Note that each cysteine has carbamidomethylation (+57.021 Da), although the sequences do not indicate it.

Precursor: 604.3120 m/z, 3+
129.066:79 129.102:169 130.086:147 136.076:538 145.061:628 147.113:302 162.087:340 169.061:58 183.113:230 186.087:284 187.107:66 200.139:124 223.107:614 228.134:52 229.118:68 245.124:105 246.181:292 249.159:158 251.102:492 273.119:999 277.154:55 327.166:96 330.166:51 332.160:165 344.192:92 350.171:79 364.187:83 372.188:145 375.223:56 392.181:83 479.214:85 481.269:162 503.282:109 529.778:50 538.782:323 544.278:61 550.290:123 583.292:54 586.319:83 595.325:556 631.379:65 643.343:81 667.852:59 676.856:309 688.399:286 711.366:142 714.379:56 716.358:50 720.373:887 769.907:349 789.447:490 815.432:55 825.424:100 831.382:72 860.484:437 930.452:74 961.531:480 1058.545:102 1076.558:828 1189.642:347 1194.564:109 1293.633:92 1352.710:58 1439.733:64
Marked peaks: [(147.113, "y1"), (246.181, "y2"), (375.223, "y3"), (503.282, "y4"), (631.379, "y5"), (688.399, "y6"), (789.447, "y7"), (860.484, "y8"), (961.531, "y9"), (481.269, "y9++"), (1076.558, "y10"), (538.782, "y10++"), (1189.642, "y11"), (595.325, "y11++"), (1352.710, "y12"), (676.856, "y12++"), (1439.733, "y13"), (720.373, "y13++"), (769.907, "y14++"), (145.061, "b2"), (273.119, "b3"), (372.188, "b4"), (129.102, "y1-H2O"), (130.086, "y1-NH3"), (1058.545, "y10-H2O"), (529.778, "y10-H2O++"), (586.319, "y11-H2O++"), (667.852, "y12-H2O++"), (711.366, "y13-H2O++"), (825.424, "y15-NH3++"), (245.124, "a3"), (344.192, "a4"), (186.087, "int(GQ)"), (187.107, "int(VS)"), (200.139, "int(QV-CO)"), (223.107, "int(SY-CO)"), (228.134, "int(QV)"), (229.118, "int(LD)"), (249.159, "int(YL-CO)"), (251.102, "int(SY)"), (277.154, "int(YL)"), (330.166, "int(LDT)"), (332.160, "int(VSY-H2O)"), (350.171, "int(VSY)"), (364.187, "int(SYL)"), (392.181, "int(YLD)"), (479.214, "int(SYLD)"), (136.076, "imm Y")]
Proposed sequence: SGQVSYLDTATGKQEVK
Match confidence: very high
PTMs: none; Chemical formula: C77H127N21O29; Precursor error: +1.8 ppm; Matched intensity: 88%; Bonds covered: 15 of 16; Protein: Protein 4.1 homolog isoform X1 (LOC113494423, A0A7E5VJS5); Observed mass: 1809.914 Da; Order not shown by the fragments: S1-G2

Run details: Sample: Trichoplusia ni. Sample conditions: strain: High Five cells; material: purified recombinant human UBR4/KCMF1/CALM1 complex with copurified insect proteins; extract: HisTrap affinity and size-exclusion purification. Protease for the digest: trypsin. Note that the data were acquired on Orbitrap Exploris 480 with HCD fragmentation.